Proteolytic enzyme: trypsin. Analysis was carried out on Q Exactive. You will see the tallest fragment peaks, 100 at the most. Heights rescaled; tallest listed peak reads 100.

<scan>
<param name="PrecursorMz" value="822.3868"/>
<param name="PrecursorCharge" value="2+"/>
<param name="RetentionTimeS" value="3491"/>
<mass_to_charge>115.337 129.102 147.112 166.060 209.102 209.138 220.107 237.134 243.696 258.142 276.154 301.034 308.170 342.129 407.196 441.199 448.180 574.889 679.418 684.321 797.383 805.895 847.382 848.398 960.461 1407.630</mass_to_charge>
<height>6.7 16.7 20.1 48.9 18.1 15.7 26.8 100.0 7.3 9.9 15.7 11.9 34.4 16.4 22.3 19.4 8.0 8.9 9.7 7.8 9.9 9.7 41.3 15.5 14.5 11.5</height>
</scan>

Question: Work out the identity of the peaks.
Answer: 147.112: y1 +K | 276.154: y2 +E | 407.196: y3 +M | 847.382: y7 | 960.461: y8 +I | 1407.630: y12 | 237.134: b2 +VH | 308.170: b3 +A | 684.321: b6 +NFD | 797.383: b7 +I | 129.102: y1-H2O | 258.142: y2-H2O | 209.138: a2 | 209.102: int(HA) | 342.129: int(PDE) | 441.199: int(DIPD) | 448.180: int(ANFD)

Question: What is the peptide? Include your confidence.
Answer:
1. VHANFDIPDEVMEK (prob. 0.99)

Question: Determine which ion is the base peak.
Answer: m/z 237.134: b2, the first 2 residues (VH), charge 1+.